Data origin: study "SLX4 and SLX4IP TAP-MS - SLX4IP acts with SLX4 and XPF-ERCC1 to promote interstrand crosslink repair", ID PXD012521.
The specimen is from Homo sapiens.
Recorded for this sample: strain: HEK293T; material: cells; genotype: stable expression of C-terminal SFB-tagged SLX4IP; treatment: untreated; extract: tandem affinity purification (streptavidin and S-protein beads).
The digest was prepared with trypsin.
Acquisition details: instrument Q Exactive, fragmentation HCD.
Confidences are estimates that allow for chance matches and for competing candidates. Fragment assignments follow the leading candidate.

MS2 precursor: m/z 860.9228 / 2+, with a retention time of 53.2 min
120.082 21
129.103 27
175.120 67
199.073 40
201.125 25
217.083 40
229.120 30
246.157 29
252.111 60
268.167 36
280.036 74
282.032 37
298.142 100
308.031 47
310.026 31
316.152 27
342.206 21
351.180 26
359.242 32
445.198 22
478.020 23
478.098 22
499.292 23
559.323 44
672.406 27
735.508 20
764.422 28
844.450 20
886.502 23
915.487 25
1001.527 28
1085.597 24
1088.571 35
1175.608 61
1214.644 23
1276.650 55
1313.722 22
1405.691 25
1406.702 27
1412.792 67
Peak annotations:
y1 175.120
y2 246.157
y3 359.242
y5 559.323
y6 672.406
y8 886.502
y9 1001.527
y10 1088.571
y11 1175.608
y12 1276.650
y13 1405.691
b2 217.083
b3 316.152
b4 445.198
b2-H2O 199.073
b3-H2O 298.142
internal TV 201.125
internal VE 229.120
y13 M+1 1406.702
Proposed peptide: DTVETSSDS(fo)VIAEIAR
Estimated probability: 0.90
Calculated monoisotopic mass: 1719.8163 Da
Mass error: +8.6 ppm
Share of listed intensity explained: 52%
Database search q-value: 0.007
Protein match: Protein SLX4IP (SLX4IP, Q5VYV7)
Location: 188-203
Order taken from the database: D1-T2, S9-V10, A12-E13